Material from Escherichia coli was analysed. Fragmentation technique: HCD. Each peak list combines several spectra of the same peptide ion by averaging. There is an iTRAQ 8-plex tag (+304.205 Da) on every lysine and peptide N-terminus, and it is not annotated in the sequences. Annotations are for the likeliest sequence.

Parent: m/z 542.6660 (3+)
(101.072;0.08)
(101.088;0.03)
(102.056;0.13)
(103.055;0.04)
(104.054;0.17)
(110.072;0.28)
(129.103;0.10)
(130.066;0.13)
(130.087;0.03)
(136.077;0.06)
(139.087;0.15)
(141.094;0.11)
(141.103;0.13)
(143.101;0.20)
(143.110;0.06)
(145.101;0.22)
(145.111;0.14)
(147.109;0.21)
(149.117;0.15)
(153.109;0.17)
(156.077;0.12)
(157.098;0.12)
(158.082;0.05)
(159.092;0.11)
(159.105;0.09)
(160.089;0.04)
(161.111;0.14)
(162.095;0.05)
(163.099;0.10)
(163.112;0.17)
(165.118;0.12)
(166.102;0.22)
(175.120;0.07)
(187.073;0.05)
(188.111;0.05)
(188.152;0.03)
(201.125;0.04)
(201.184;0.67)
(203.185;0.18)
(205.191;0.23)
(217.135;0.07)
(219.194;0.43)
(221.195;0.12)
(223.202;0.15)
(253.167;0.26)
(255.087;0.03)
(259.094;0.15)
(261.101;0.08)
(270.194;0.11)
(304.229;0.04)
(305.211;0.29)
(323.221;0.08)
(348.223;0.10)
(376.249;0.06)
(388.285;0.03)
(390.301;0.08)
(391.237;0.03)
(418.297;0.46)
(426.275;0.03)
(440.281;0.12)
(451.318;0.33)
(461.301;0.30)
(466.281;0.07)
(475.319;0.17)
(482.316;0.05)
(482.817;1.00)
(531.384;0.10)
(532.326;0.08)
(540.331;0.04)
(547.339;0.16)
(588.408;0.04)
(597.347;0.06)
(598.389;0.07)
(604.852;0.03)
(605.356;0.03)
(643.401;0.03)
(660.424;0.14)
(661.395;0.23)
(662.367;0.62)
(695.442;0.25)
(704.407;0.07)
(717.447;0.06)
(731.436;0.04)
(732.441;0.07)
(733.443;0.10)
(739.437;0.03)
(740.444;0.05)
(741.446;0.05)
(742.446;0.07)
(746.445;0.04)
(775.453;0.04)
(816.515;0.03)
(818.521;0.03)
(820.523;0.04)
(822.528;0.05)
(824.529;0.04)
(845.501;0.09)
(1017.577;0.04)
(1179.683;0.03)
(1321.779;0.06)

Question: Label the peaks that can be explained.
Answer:
* 451.318 = y1 +K
* 598.389 = y2 +F
* 695.442 = y3 +P
* 348.223 = y3²⁺
* 426.275 = y4²⁺ +R
* 482.817 = y5²⁺ +L
* 540.331 = y6²⁺ +D
* 604.852 = y7²⁺ +E
* 418.297 = b1 +I
* 547.339 = b2 +E
* 662.367 = b3 +D
* 775.453 = b4 +L
* 466.281 = b5²⁺ +R
* 390.301 = a1
* 102.056 = immonium E
* 305.211 = tag ion
* 605.356 = y7²⁺ 13C

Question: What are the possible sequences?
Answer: IEDLRPFK
Conf.: high

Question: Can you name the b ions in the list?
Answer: b1, b2, b3, b4 and b5.